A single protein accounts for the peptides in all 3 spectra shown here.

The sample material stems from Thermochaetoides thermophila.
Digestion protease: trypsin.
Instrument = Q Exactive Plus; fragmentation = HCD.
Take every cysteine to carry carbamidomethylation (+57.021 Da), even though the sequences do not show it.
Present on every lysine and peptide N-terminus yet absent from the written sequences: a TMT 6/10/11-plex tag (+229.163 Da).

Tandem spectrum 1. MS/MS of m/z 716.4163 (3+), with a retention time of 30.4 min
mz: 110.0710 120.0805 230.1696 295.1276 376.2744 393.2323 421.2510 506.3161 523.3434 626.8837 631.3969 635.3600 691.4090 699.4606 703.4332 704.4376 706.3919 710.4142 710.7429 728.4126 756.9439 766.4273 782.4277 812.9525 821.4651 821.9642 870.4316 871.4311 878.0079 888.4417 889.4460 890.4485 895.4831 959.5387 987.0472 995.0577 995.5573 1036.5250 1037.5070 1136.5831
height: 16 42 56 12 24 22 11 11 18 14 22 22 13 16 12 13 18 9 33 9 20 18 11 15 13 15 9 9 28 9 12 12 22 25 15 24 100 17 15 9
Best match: YLEFLKENEFK
Estimated probability: 99%
Interpreted peaks: 230.1696 -> whole tag; 120.0805 -> imm(F); 710.7429 -> precursor-17^3+; 878.0079 -> y10^2+; 376.2744 -> y1; 393.2323 -> b1; 635.3600 -> b3; 756.9439 -> y8^2+; 766.4273 -> y4; 523.3434 -> y2; 821.9642 -> y9^2+ M+1; 812.9525 -> b9^2+; 626.8837 -> b6^2+; 821.4651 -> y9^2+; 691.4090 -> b7^2+; 506.3161 -> b2; 782.4277 -> b4; 710.4142 -> precursor-18^3+

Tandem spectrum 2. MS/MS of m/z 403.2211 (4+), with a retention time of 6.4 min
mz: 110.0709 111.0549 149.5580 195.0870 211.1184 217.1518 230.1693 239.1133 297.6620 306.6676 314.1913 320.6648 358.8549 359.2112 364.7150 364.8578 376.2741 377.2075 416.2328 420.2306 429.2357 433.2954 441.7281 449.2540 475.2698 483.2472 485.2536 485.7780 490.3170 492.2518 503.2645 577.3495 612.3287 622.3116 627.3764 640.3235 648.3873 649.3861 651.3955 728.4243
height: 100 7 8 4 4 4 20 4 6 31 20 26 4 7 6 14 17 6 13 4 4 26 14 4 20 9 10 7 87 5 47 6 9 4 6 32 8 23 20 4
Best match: EGSHIETHGGK
Estimated probability: 99%
Interpreted peaks: 110.0709 -> imm(H); 490.3170 -> y3; 503.2645 -> b3; 640.3235 -> b4; 320.6648 -> b4^2+; 433.2954 -> y2; 230.1693 -> whole tag; 314.1913 -> y4^2+; 475.2698 -> a3; 376.2741 -> y1; 441.7281 -> b6^2+; 416.2328 -> b2; 485.2536 -> b3-18; 483.2472 -> b7-18^2+; 612.3287 -> a4; 359.2112 -> b1; 485.7780 -> y7^2+; 627.3764 -> y4; 377.2075 -> b5^2+; 364.7150 -> y5^2+; 492.2518 -> b7^2+; 420.2306 -> y6-18^2+; 622.3116 -> b4-18; 728.4243 -> y5; 217.1518 -> y2^2+; 195.0870 -> internal HG; 239.1133 -> internal TH; 211.1184 -> internal TH-28; 429.2357 -> y6^2+

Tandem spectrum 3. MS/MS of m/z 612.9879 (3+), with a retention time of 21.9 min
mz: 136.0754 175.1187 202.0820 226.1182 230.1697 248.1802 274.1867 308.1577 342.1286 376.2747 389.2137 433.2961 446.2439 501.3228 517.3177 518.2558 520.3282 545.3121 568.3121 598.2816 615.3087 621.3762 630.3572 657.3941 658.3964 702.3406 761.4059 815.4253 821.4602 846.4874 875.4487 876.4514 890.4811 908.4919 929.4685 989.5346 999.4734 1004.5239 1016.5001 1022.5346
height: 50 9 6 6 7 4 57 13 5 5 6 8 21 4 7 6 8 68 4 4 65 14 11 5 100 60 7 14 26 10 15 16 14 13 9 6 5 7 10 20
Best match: SEVIYSNLSPEDVR
Estimated probability: 99%
Interpreted peaks: 658.3964 -> b4; 545.3121 -> b3; 615.3087 -> y5; 702.3406 -> y6; 274.1867 -> y2; 136.0754 -> imm(Y); 821.4602 -> b5; 446.2439 -> b2; 1022.5346 -> b7; 890.4811 -> b6-18; 815.4253 -> y7; 308.1577 -> y5^2+; 908.4919 -> b6; 1016.5001 -> y9; 175.1187 -> y1; 929.4685 -> y8; 230.1697 -> whole tag; 517.3177 -> a3; 1004.5239 -> b7-18; 389.2137 -> y3; 202.0820 -> internal SN; 518.2558 -> y4; 999.4734 -> y9-17; 342.1286 -> internal PED; 598.2816 -> y5-17
Likely also present: SALEMNLPQTSGK [z=3] - 376.2747 -> y1; 433.2961 -> y2; 501.3228 -> b3; 520.3282 -> y3; 621.3762 -> y4; 761.4059 -> b5; 846.4874 -> y6; 875.4487 -> b6

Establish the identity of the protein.
Nicotinate-nucleotide pyrophosphorylase [carboxylating] (CTHT_0014810, G0S1U1, Chaetomium thermophilum).

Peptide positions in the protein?
YLEFLKENEFK (372-382), SEVIYSNLSPEDVR (606-619), EGSHIETHGGK (969-979).

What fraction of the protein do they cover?
A total of 36 of 1194 residues (3%).